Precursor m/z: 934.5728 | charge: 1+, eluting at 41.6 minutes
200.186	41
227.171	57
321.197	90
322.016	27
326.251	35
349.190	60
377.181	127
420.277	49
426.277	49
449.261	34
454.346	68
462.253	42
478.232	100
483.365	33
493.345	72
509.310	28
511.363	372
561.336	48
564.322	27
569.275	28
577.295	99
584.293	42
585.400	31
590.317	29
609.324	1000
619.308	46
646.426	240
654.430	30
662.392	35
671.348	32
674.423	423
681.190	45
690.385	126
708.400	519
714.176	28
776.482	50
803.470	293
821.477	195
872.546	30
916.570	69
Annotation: 227.17 = b2, 326.25 = b3, 349.19 = internal-KGY, 454.35 = b4, 478.23 = internal-KGYE, 483.37 = a5, 493.35 = b5-H2O, 511.36 = b5, 609.32 = y5, 646.43 = a6, 674.42 = b6, 690.39 = y6-H2O, 708.40 = y6, 803.47 = b7, 821.48 = y7, 916.57 = prec-H2O
Proposed peptides: {"LLVKGYEI": "confident, 99%"}
Modified residues: none
Monoisotopic mass: 933.5535 Da
Matched intensity: 77%
Protein match: Microtubule-actin cross-linking factor 1, isoforms 1/2/3/4/5 (MACF1, Q9UPN3)
Taxon: Homo sapiens
Stretches of unproven order: none

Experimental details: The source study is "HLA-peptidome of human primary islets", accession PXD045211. In terms of species, the sample is from Homo sapiens. The sample: material: pancreatic islets; clinical group: non-diabetic donor; treatment: none (untreated); extract: HLA class I-bound peptides (W6/32 immunoprecipitation). Protease digestion: not performed. MS used: timsTOF SCP.